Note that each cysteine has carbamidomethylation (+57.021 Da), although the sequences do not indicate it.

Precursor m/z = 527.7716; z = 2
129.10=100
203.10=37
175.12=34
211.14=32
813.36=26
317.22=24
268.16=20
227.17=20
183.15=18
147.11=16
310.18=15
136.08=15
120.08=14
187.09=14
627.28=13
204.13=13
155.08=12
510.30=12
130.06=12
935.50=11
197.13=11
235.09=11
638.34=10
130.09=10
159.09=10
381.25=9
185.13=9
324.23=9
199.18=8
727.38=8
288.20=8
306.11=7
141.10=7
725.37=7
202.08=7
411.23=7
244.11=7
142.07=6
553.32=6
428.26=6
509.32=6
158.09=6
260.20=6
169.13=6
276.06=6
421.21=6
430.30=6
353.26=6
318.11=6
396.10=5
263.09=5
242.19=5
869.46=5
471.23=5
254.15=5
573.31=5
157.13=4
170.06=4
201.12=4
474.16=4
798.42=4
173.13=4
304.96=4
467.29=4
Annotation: 129.10 y1-H2O; 130.09 y1-NH3; 136.08 immonium Y; 147.11 y1; 159.09 immonium W; 242.19 b2; 310.18 y2; 411.23 b3-NH3; 421.21 y3-H2O; 428.26 b3; 471.23 y7++; 627.28 y5; 813.36 y6
Putative peptide: LKWGMEYK [0.99]
Chemical formula: C50H75N11O12S | Monoisotopic mass: 1053.5317 Da | Share of listed intensity explained: 31% | Cleavages seen: 5 of 7 | Taxon: Mus musculus | Neutral mass: 1053.529 Da | Residues whose order the peaks leave open: G4-E6

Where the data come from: This sample is of Mus musculus origin. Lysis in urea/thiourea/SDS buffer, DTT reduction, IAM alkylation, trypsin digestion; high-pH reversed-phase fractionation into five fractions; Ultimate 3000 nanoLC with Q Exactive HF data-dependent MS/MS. Sample details: material: male germ cells; fraction: fraction 5. Proteolysis was carried out with trypsin. Measured on Q Exactive HF (HCD).